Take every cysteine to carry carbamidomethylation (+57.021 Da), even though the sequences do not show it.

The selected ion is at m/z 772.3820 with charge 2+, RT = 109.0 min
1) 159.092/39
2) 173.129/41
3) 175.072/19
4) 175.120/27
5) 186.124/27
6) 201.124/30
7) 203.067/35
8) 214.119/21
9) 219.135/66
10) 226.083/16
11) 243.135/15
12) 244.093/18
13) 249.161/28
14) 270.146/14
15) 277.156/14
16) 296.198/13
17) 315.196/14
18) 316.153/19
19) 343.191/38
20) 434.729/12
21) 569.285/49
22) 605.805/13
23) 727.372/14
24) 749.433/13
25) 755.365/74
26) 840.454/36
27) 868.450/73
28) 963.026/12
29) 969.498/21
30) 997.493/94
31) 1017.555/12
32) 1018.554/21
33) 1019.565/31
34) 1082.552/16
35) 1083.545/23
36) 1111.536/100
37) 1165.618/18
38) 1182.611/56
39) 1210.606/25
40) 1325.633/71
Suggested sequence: RWPEWLENVDSI - almost certain
Modifications: none | Formula: C71H102N18O21 | Calculated mass: 1542.7467 Da | Precursor mass error: +1.8 ppm | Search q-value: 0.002 | Protein's organism: Bombyx mori | Observed mass: 1542.749 Da | Cleavage: one end was not made by the enzyme | Order not fixed by the main ion series: R1-W2, P3-E4, S11-I12
Peak labels: imm W = 159.09 | int DS-CO = 175.07 | int NV-CO = 186.12 | y2-H2O = 201.12 | int DS = 203.07 | int NV = 214.12 | y2 = 219.14 | int EN-H2O = 226.08 | int LE = 243.14 | int EN = 244.09 | a2 = 315.20 | y3-H2O = 316.15 | b2 = 343.19 | b6 2+ = 434.73 | b4 = 569.29 | b9 2+ = 605.81 | a5 = 727.37 | b5 = 755.37 | a6 = 840.45 | b6 = 868.45 | a7 = 969.50 | b7 = 997.49 | a8 = 1083.55 | b8 = 1111.54 | a9 = 1182.61 | b9 = 1210.61 | b10 = 1325.63

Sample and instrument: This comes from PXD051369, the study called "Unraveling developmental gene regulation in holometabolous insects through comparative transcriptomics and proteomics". Taxon: Bombyx mori. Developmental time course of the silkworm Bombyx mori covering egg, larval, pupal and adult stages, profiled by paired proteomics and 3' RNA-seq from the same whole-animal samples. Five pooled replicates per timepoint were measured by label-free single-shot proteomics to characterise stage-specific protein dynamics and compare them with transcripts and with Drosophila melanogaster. Recorded for this sample: material: whole animal; time: pupa, day 3 post-pupation; stage: pupa. The proteins had been digested by trypsin. These are HCD spectra acquired on Orbitrap Exploris 480.